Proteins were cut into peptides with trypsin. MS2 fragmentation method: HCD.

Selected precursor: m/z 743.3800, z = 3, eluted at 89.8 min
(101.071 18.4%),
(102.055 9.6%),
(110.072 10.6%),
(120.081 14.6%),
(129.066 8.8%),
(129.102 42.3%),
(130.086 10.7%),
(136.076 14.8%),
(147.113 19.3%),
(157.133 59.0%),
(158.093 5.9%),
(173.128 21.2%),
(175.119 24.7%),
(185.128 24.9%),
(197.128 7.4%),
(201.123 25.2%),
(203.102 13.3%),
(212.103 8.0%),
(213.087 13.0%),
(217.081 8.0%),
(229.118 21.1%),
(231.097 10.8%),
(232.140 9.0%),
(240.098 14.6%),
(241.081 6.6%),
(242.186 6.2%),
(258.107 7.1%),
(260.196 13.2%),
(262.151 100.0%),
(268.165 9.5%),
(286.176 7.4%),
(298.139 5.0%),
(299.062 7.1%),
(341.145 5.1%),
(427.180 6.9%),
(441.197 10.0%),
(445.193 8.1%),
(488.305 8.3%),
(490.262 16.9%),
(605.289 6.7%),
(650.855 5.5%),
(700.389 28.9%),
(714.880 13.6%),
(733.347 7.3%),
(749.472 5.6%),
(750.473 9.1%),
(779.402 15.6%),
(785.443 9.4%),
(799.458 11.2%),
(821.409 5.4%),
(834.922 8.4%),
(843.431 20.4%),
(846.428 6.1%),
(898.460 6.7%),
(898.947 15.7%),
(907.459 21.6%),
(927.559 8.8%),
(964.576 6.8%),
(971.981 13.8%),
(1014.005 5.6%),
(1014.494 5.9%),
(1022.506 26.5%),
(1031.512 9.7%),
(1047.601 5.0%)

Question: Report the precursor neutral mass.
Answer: Applying (m/z − 1.00728) × 3 yields 2227.118 Da.

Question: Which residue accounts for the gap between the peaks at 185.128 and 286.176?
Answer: Subtraction gives 101.048, which matches the residue mass of threonine (T) (101.048).

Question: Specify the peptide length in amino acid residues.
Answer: Its length is 19 residues.

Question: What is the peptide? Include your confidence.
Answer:
* ALTEQQEQLRGQLQDLDSR (99%)

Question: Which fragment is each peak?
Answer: y1 = 175.12 | y2 = 262.15 | y4 = 490.26 | y5 = 605.29 | y6 = 733.35 | y7 = 846.43 | y9 = 1031.51 | y11^2 = 650.86 | y12^2 = 714.88 | y13^2 = 779.40 | y14^2 = 843.43 | y15^2 = 907.46 | y16^2 = 971.98 | y17^2 = 1022.51 | b2 = 185.13 | b3 = 286.18 | y1-NH3 = 158.09 | y9-NH3 = 1014.49 | y14-NH3^2 = 834.92 | y15-H2O^2 = 898.46 | y15-NH3^2 = 898.95 | b3-H2O = 268.17 | a2 = 157.13 | internal-DL-CO = 201.12 | internal-TE-CO = 203.10 | internal-TE-H2O = 213.09 | internal-DL = 229.12 | internal-TE = 231.10 | internal-EQ-H2O = 240.10 | internal-EQ = 258.11 | imm(Q) = 101.07 | imm(E) = 102.06